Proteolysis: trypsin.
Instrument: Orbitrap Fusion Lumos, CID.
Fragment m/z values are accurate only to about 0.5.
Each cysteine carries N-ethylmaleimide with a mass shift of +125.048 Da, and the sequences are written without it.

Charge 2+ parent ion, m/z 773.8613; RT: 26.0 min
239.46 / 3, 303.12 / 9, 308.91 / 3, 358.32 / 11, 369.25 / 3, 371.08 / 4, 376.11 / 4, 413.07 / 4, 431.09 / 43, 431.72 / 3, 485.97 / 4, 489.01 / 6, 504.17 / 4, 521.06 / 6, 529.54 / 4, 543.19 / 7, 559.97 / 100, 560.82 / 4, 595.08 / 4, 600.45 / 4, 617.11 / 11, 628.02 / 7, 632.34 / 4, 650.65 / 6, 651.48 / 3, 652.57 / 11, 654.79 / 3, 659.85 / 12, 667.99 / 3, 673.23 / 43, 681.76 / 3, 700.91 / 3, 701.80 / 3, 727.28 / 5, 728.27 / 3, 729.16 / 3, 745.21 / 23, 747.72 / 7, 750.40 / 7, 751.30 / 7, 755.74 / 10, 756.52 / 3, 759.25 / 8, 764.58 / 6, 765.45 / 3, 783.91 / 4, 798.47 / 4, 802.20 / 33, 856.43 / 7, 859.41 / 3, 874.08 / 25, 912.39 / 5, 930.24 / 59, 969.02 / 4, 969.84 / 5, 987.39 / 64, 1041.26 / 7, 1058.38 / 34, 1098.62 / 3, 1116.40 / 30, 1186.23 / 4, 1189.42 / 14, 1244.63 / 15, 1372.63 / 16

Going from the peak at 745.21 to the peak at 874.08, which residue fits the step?
The residue mass of glutamate (E) is 129.04, which matches the gap of 128.87.

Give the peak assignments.
303.12: y2 +QR
431.09: y3 +Q
559.97: y4 +E
673.23: y5 +I
802.20: y6 +E
930.24: y7 +Q
1058.38: y8 +Q
1189.42: y9 +M
659.85: y10 2+ +E
358.32: b3 +IDE
489.01: b4 +M
617.11: b5 +Q
745.21: b6 +Q
874.08: b7 +E
987.39: b8 +I
1116.40: b9 +E
1244.63: b10 +Q
1372.63: b11 +Q
413.07: y3-H2O
543.19: y4-NH3
912.39: y7-H2O
727.28: b6-H2O
560.82: y4 M+1

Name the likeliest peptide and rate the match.
1) IDEMQQEIEQQR [99%]

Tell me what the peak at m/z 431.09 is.
m/z 431.09 is identified as y3, representing the last 3 residues (QQR), charge 1+.

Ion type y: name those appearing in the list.
y2, y3, y4, y5, y6, y7, y8, y9 and y10.

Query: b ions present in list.
b3, b4, b5, b6, b7, b8, b9, b10 and b11.

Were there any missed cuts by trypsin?
None were missed.